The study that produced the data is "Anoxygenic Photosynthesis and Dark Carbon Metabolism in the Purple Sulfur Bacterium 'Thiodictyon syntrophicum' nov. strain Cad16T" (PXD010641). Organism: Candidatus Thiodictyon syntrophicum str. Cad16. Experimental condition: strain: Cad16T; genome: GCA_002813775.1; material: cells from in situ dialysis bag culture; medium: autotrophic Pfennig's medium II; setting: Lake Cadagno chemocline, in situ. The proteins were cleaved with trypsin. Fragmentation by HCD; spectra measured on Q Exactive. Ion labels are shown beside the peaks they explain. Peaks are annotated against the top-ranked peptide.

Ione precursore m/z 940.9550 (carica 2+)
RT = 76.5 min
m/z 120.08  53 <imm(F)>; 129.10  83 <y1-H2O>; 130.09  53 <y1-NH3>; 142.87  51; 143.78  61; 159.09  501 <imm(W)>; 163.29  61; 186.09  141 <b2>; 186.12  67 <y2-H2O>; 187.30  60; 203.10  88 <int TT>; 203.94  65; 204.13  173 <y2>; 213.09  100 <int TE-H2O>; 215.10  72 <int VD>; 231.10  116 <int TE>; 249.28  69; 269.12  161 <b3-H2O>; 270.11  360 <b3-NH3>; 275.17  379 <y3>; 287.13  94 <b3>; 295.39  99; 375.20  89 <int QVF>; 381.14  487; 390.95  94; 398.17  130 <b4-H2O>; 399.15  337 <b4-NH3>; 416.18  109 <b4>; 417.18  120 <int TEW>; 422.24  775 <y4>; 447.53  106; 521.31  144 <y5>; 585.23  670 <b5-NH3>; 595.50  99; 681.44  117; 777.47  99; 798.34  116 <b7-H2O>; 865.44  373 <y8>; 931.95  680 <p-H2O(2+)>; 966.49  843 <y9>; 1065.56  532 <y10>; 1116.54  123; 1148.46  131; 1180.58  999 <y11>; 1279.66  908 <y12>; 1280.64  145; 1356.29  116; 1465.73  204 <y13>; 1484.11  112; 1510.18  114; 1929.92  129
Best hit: QGTEWVDVTTDQVFAGK
Posterior probability: 99%
PTMs: none
Elemental formula: C83H125N21O29
Monoisotopic mass: 1879.8952 Da
Precursor mass error: +0.1 ppm
Share of listed intensity explained: 80%
Bond coverage: 12 of 16
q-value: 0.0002
From protein: Glutathione peroxidase (THSYN_16975, A0A2K8UAA4)
Residues: 19-35
Protein's organism: Candidatus Thiodictyon